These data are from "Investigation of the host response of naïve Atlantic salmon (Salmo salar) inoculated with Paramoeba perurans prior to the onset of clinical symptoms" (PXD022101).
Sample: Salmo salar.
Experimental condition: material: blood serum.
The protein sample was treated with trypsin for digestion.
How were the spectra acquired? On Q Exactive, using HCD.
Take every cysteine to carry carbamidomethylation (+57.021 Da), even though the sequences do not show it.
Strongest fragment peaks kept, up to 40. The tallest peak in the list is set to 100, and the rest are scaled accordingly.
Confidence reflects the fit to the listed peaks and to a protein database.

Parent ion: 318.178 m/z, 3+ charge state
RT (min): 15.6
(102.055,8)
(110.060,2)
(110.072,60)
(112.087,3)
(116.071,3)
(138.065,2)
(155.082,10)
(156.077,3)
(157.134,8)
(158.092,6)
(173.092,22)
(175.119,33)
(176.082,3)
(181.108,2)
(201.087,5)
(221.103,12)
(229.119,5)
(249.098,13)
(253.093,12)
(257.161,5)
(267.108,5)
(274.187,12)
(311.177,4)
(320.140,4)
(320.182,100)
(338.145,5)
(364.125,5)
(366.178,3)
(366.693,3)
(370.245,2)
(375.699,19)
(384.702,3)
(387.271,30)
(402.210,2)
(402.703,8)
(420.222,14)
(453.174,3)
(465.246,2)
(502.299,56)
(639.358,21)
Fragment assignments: y1 175.119, y2 274.187, y3 387.271, y4 502.299, y5 639.358, y5²⁺ 320.182, y6²⁺ 384.702, y7²⁺ 420.222, y1-NH3 158.092, y2-NH3 257.161, y3-NH3 370.245, y5-H2O²⁺ 311.177, y6-H2O²⁺ 375.699, a2 157.134, internal AE-CO 173.092, internal AE 201.087, internal DL 229.119, internal EH-H2O 249.098, internal HD 253.093, internal EH 267.108, internal AEH 338.145, internal HDL 366.178, internal AEHD 453.174, internal HDLV 465.246, E immonium 102.055, H immonium 110.072, R-NH3 immonium 112.087
Shortlist: {"LAEHDLVR": "99%"}
Elemental formula: C41H69N13O13
Calculated mass: 951.5138 Da
Intensity explained: 88%
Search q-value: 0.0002
Neutral mass: 951.512 Da
Order taken from the database: none